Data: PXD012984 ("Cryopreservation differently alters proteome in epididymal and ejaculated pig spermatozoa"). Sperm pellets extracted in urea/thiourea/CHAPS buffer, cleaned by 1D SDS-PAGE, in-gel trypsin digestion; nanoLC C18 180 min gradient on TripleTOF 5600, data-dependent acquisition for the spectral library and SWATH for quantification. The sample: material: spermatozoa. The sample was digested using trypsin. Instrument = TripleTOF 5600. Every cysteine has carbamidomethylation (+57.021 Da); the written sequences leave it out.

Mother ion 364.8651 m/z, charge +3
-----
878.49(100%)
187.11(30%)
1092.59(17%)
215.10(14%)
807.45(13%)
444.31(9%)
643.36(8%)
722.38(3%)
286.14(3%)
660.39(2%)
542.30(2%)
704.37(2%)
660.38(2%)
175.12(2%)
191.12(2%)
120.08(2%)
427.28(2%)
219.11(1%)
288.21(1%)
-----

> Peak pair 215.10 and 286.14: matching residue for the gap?
Delta = 71.04; match: alanine (A) (residue mass 71.04).

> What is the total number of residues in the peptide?
Length: 9 residues.

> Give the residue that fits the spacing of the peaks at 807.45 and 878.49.
Gap 71.04: alanine (A), residue mass 71.04.

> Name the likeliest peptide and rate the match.
* DVAFTDLRR (99%)

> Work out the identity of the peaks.
120.08,immonium F
175.12,y1+
187.11,a2+
215.10,b2+
286.14,b3+
427.28,y3-NH3+
444.31,y3+
542.30,y4-NH3+
643.36,y5-NH3+
660.38,y5+
807.45,y6+
878.49,y7+
1092.59,precursor+

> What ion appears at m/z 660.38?
Ion: y5+. m/z: 660.38. Corresponds to the last 5 residues (TDLRR), charge 1+.